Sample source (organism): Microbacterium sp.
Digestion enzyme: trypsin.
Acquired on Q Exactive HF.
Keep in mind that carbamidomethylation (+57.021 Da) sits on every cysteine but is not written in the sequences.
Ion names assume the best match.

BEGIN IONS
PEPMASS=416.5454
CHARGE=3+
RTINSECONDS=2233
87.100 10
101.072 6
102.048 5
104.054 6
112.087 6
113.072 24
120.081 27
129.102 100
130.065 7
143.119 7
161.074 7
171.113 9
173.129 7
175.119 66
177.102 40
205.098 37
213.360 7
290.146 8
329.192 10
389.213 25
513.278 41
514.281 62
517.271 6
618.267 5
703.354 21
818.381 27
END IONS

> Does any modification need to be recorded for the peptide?
None to report.

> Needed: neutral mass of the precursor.
M = (m/z − 1.00728) × 3 = 1246.614 Da.

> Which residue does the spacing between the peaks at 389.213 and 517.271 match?
It works out to 128.058, which fits glutamine (Q) (residue mass 128.059).

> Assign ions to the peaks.
immonium Q: 101.072
immonium M: 104.054
immonium R-NH3: 112.087
a2: 143.119
b2: 171.113
y1: 175.119
y2: 290.146
y3: 389.213
y4: 517.271
y5: 703.354
y6: 818.381

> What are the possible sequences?
LGMKDWQVDR (confident, 99%)

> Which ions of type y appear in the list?
y1, y2, y3, y4, y5 and y6.

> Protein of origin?
DNA-directed DNA polymerase (NS220_00975, A0A147F1H6, Microbacterium testaceum), residues 283 to 292 (shared; other genes: 5).